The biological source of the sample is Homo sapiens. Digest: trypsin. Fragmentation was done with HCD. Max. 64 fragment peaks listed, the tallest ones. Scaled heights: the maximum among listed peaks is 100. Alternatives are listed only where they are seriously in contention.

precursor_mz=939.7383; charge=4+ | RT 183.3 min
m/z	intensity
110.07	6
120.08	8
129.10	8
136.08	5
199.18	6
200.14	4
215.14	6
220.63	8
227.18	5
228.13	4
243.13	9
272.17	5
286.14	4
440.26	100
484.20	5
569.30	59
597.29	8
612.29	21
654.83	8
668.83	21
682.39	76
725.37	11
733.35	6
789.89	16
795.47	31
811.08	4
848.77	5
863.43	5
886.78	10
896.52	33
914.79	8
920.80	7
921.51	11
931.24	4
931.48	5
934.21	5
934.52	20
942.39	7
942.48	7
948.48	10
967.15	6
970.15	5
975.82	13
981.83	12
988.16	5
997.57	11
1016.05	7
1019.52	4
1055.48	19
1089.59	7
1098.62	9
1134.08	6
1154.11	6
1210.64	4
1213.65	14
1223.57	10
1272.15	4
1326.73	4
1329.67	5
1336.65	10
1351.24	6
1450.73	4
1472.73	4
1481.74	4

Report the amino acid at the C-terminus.
R, that is, arginine.

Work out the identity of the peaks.
272.17 [y2 +PR], 440.26 [y4 +PA], 220.63 [y4²⁺], 569.30 [y5 +E], 682.39 [y6 +I], 795.47 [y7 +L], 896.52 [y8 +T], 997.57 [y9 +T], 1098.62 [y10 +T], 1213.65 [y11 +D], 1326.73 [y12 +L], 934.52 [y16²⁺], 1016.05 [y17²⁺ +Y], 1089.59 [y18²⁺ +F], 1154.11 [y19²⁺ +E], 1210.64 [y20²⁺ +L], 1351.24 [y23²⁺ +PAL], 286.14 [b3 +IGD], 942.39 [b8], 1055.48 [b9 +L], 1223.57 [b11 +PA], 612.29 [b11²⁺], 1336.65 [b12 +L], 668.83 [b12²⁺], 725.37 [b13²⁺ +L], 789.89 [b14²⁺ +E], 863.43 [b15²⁺ +F], 1134.08 [b19²⁺], 1272.15 [b21²⁺ +YL], 1329.67 [b22²⁺ +D], 886.78 [b22³⁺], 1472.73 [b25-NH3²⁺], 199.18 [internal-LL-CO], 215.14 [internal-TL], 227.18 [internal-LL], 243.13 [internal-LE], 110.07 [imm H], 120.08 [imm F], 136.08 [imm Y]

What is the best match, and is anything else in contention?
IGDQEFDHLPALLEFYKIHYLDTTTLIEPAPR
Confidence: very high, 99%

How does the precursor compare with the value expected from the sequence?
Theoretical m/z 939.7384; mass error -0.2 ppm.

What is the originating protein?
Crk-like protein (CRKL, P46109), residues 73 to 104.